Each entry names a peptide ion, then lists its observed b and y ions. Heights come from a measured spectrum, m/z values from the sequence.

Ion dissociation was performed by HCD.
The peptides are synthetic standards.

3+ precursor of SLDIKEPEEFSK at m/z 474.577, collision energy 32
    147.113(11) <y1>
    201.123(84) <b2>
    234.145(19) <y2>
    316.150(10) <b3>
    368.679(9) <y6++>
    381.213(19) <y3>
    429.234(1) <b4>
    497.248(49) <y8++>
    510.256(15) <y4>
    553.790(18) <y9++>
    611.304(37) <y10++>
    639.298(7) <y5>
    667.846(3) <y11++>
    686.372(2) <b6>
    736.351(100) <y6>
    865.394(36) <y7>
    912.467(1) <b8>
    993.489(21) <y8>
    1041.510(1) <b9>
    1106.573(1) <y9>

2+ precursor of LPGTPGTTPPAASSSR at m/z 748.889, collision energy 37
    175.119(21) <y1>
    211.144(10) <b2>
    262.151(7) <y2>
    268.166(12) <b3>
    369.213(18) <b4>
    386.701(19) <y8++>
    564.786(10) <y12++>
    675.342(17) <y7>
    772.395(100) <y8>
    873.442(41) <y9>
    974.490(12) <y10>
    1031.512(11) <y11>
    1128.564(97) <y12>
    1286.634(19) <y14>

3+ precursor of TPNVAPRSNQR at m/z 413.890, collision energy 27
    175.119(9) <y1>
    199.108(7) <b2>
    313.151(6) <b3>
    379.207(10) <y6++>
    414.725(30) <y7++>
    464.260(32) <y8++>
    504.252(6) <y4>
    521.281(100) <y9++>
    569.807(44) <y10++>

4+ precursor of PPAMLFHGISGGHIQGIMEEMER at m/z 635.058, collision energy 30
    175.119(34) <y1>
    304.162(6) <y2>
    397.705(33) <b7++>
    426.215(33) <b8++>
    434.885(33) <b13+++>
    472.580(6) <b14+++>
    510.274(7) <b5>
    515.266(27) <b15+++>
    534.273(22) <b16+++>
    564.245(9) <y4>
    583.295(28) <b12++>
    627.630(10) <y17+++>
    651.824(76) <b13++>
    657.343(58) <b6>
    693.287(35) <y5>
    708.366(9) <b14++>
    781.706(17) <y21+++>
    787.359(27) <y14++>
    788.371(17) <b22+++>
    794.402(21) <b7>
    814.057(47) <y22+++>
    824.328(71) <y6>
    843.901(10) <y15++>
    872.411(55) <y16++>
    940.941(11) <y17++>
    994.433(100) <y8>
    1014.475(8) <y18++>
    1122.492(49) <y9>
    1235.576(8) <y10>

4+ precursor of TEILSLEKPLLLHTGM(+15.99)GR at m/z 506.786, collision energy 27
    175.119(1) <y1>
    231.098(45) <b2>
    337.656(8) <y6++>
    344.182(6) <b3>
    370.874(3) <y10+++>
    394.198(2) <y7++>
    413.573(1) <y11+++>
    436.197(5) <y4>
    450.740(2) <y8++>
    456.587(1) <y12+++>
    457.266(1) <b4>
    494.282(5) <y13+++>
    496.633(1) <b13+++>
    507.282(22) <y9++>
    523.292(31) <y14+++>
    537.245(15) <y5>
    544.298(1) <b5>
    555.808(19) <y10++>
    560.987(43) <y15+++>
    598.682(100) <y16+++>
    617.341(1) <b17+++>
    619.856(9) <y11++>
    641.696(19) <y17+++>
    674.304(8) <y6>
    684.377(8) <y12++>
    740.919(7) <y13++>
    784.435(31) <y14++>
    787.388(3) <y7>
    840.977(5) <y15++>
    900.472(1) <y8>
    1110.609(3) <y10>

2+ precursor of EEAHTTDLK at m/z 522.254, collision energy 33
    147.113(48) <y1>
    260.197(100) <y2>
    357.693(8) <y6++>
    393.211(12) <y7++>
    467.188(12) <b4>
    577.319(22) <y5>
    714.378(13) <y6>
    784.311(31) <b7>
    785.415(16) <y7>

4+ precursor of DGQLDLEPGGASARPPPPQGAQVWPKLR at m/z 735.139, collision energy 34
    173.056(27) <b2>
    175.119(31) <y1>
    288.203(4) <y2>
    301.114(100) <b3>
    350.219(9) <y5++>
    399.753(3) <y6++>
    414.198(22) <b4>
    463.782(6) <y7++>
    499.301(5) <y8++>
    513.351(61) <y4>
    527.811(5) <y9++>
    529.225(17) <b5>
    642.309(10) <b6>
    688.893(12) <y12++>
    690.717(3) <y20+++>
    699.430(49) <y5>
    723.068(63) <y21+++>
    737.420(8) <y13++>
    771.352(9) <b7>
    785.946(15) <y14++>
    798.498(28) <y6>
    863.997(4) <y15++>
    899.515(4) <y16++>
    926.557(18) <y7>
    943.031(18) <y17++>
    978.550(9) <y18++>
    997.594(10) <y8>
    1007.061(18) <y19++>
    1035.571(43) <y20++>
    1054.616(24) <y9>
    1084.098(75) <y21++>
    1148.619(4) <y22++>
    1182.674(10) <y10>
    1279.727(18) <y11>
    1570.885(5) <y14>

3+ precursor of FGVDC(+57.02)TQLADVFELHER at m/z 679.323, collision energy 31
    175.119(14) <y1>
    205.097(56) <b2>
    221.114(4) <y3++>
    277.656(6) <y4++>
    304.162(29) <y2>
    304.166(29) <b3>
    342.177(4) <y5++>
    415.711(18) <y6++>
    419.193(18) <b4>
    441.220(38) <y3>
    465.246(13) <y7++>
    522.759(8) <y8++>
    554.305(41) <y4>
    558.278(15) <y9++>
    579.223(4) <b5>
    614.820(11) <y10++>
    678.849(10) <y11++>
    680.271(4) <b6>
    683.347(51) <y5>
    729.373(14) <y12++>
    808.329(20) <b7>
    809.388(14) <y13++>
    830.416(100) <y6>
    866.902(30) <y14++>
    866.904(30) <b15++>
    916.436(5) <y15++>
    921.413(10) <b8>
    929.484(36) <y7>
    944.947(16) <y16++>
    992.451(4) <b9>
    1044.511(62) <y8>
    1107.478(14) <b10>
    1115.548(70) <y9>
    1206.546(1) <b11>
    1228.632(28) <y10>
    1356.691(5) <y11>

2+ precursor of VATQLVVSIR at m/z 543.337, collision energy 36
    171.113(39) <b2>
    175.119(30) <y1>
    272.160(6) <b3>
    288.203(6) <y2>
    375.235(24) <y3>
    474.303(63) <y4>
    513.303(5) <b5>
    573.372(79) <y5>
    686.456(100) <y6>
    814.515(37) <y7>
    915.562(44) <y8>
    986.599(21) <y9>

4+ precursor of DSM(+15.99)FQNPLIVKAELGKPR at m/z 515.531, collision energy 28
    175.119(2) <y1>
    203.066(9) <b2>
    272.172(7) <y2>
    285.690(5) <y5++>
    333.210(2) <y9+++>
    350.102(20) <b3>
    370.905(5) <y10+++>
    385.730(5) <y7++>
    400.267(3) <y3>
    440.950(44) <y12+++>
    449.777(23) <y8++>
    457.288(12) <y4>
    478.965(17) <y13+++>
    497.170(5) <b4>
    499.311(39) <y9++>
    521.651(17) <y14+++>
    555.853(100) <y10++>
    570.372(6) <y5>
    570.674(34) <y15+++>
    612.395(17) <y11++>
    619.685(15) <y16+++>
    625.229(6) <b5>
    660.922(66) <y12++>
    699.415(7) <y6>
    717.943(46) <y13++>
    739.272(21) <b6>
    770.452(17) <y7>
    781.972(12) <y14++>
    836.324(5) <b7>
    855.507(2) <y15++>
    898.547(7) <y8>
    949.408(1) <b8>
    997.615(3) <y9>

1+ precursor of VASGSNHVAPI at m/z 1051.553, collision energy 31
    229.155(2) <y2>
    516.241(5) <b6>
    536.319(5) <y5>
    650.362(2) <y6>
    653.300(98) <b7>
    752.369(93) <b8>
    794.416(2) <y8>
    823.406(100) <b9>
    881.448(3) <y9>
    920.458(2) <b10>

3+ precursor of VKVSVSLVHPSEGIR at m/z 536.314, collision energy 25
    175.119(4) <y1>
    228.171(23) <b2>
    288.203(1) <y2>
    327.239(9) <b3>
    329.680(7) <y6++>
    345.224(1) <y3>
    398.209(6) <y7++>
    414.271(1) <b4>
    447.743(2) <y8++>
    474.267(1) <y4>
    475.295(8) <b9++>
    504.285(2) <y9++>
    513.340(1) <b5>
    547.801(11) <y10++>
    561.299(1) <y5>
    567.338(4) <b11++>
    597.336(8) <y11++>
    631.859(1) <b12++>
    640.852(43) <y12++>
    658.352(28) <y6>
    690.386(100) <y13++>
    713.456(2) <b7>
    754.433(4) <y14++>
    795.411(10) <y7>
    812.524(3) <b8>
    894.479(3) <y8>
    949.583(2) <b9>
    1094.595(1) <y10>

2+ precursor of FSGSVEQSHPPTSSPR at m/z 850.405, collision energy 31
    235.108(1) <b2>
    272.172(4) <y2>
    359.204(4) <y3>
    379.161(2) <b4>
    446.236(2) <y4>
    547.273(1) <y10++>
    547.283(1) <y5>
    607.272(2) <b6>
    611.794(4) <y11++>
    644.336(12) <y6>
    661.328(3) <y12++>
    704.844(4) <y13++>
    733.355(8) <y14++>
    741.389(100) <y7>
    776.871(3) <y15++>
    822.363(1) <b8>
    878.448(15) <y8>
    959.422(20) <b9>
    965.480(13) <y9>
    1056.474(1) <b10>
    1093.538(8) <y10>
    1222.581(11) <y11>
    1321.650(2) <y12>

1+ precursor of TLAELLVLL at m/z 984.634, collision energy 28
    415.219(39) <b4>
    528.303(82) <b5>
    641.387(100) <b6>
    740.455(87) <b7>